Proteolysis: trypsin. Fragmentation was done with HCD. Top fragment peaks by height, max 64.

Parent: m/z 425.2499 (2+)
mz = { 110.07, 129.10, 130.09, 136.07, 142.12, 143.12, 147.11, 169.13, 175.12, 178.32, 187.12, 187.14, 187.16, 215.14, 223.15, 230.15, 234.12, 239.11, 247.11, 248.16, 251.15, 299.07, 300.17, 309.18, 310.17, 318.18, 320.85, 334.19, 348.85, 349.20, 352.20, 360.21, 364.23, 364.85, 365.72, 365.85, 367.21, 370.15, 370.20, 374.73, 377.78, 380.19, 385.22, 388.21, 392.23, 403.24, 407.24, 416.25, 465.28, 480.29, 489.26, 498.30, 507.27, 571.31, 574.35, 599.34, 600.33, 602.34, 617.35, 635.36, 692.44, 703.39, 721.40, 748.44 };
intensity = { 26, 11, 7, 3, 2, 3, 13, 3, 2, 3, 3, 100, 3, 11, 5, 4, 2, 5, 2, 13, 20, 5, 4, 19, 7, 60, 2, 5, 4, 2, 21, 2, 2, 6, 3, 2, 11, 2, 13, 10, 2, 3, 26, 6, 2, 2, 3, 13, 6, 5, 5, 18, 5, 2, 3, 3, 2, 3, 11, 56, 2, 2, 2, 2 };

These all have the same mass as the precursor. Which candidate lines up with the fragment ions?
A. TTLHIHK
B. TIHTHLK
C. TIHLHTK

C: TIHLHTK.

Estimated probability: 0.99
Peak identities: 147.11 = y1; 248.16 = y2; 385.22 = y3; 498.30 = y4; 635.36 = y5; 318.18 = y5²⁺; 748.44 = y6; 374.73 = y6²⁺; 215.14 = b2; 352.20 = b3; 465.28 = b4; 602.34 = b5; 703.39 = b6; 129.10 = y1-H2O; 130.09 = y1-NH3; 230.15 = y2-H2O; 367.21 = y3-H2O; 480.29 = y4-H2O; 617.35 = y5-H2O; 309.18 = y5-H2O²⁺; 365.72 = y6-H2O²⁺; 334.19 = b3-H2O; 187.14 = a2; 574.35 = a5; 416.25 = parent-H2O²⁺; 223.15 = int(IH-CO); 239.11 = int(HT); 251.15 = int(IH); 364.23 = int(IHL); 388.21 = int(HLH); 489.26 = int(HLHT); 110.07 = imm. H